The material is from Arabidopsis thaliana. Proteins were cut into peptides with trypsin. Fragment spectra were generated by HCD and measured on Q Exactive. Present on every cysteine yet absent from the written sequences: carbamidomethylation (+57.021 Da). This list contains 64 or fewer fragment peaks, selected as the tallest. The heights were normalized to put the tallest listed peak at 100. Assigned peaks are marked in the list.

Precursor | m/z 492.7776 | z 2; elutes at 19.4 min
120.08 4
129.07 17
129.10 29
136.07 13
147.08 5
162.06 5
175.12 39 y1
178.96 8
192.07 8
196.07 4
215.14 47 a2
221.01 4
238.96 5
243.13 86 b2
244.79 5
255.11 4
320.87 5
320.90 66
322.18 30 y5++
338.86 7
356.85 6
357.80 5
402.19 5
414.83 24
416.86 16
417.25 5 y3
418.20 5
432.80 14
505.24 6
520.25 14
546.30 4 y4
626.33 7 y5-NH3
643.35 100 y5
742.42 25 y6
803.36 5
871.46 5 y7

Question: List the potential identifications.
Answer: LEVPENKR
Certainty: 99%